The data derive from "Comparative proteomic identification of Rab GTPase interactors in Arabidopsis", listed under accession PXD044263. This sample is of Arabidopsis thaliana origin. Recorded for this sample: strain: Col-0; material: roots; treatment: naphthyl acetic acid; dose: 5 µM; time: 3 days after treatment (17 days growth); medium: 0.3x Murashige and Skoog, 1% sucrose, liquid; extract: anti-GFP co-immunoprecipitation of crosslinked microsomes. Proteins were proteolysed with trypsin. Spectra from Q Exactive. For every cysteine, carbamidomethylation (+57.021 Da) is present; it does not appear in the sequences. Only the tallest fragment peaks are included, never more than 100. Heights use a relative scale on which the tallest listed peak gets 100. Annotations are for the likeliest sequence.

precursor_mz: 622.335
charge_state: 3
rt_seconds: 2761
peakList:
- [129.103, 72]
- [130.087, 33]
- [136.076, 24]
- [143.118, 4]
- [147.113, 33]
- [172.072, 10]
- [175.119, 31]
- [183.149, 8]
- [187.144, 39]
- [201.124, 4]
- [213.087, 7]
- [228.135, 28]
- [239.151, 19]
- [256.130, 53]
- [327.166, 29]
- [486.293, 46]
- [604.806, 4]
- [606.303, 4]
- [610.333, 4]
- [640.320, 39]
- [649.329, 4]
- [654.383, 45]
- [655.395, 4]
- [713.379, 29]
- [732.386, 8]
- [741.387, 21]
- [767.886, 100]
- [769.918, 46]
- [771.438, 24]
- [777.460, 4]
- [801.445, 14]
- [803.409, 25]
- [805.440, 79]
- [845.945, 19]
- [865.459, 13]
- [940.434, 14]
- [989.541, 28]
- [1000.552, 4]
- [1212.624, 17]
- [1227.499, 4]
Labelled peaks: 147.11 y1 +K | 1000.55 y9 | 1212.62 y11 +PD | 713.38 y13²⁺ +GR | 769.92 y14²⁺ +I | 805.44 y15²⁺ +A | 256.13 b2 +[Formyl]-NI | 327.17 b3 +A | 865.46 b8 | 767.89 b14²⁺ | 803.41 b15²⁺ +A | 129.10 y1-H2O | 130.09 y1-NH3 | 228.14 a2 | 213.09 internal-PD
Call: [Formyl]-NIAIGRPDEATRPDALK (70%); something unlisted (30%)
Measured neutral mass: 1863.983 Da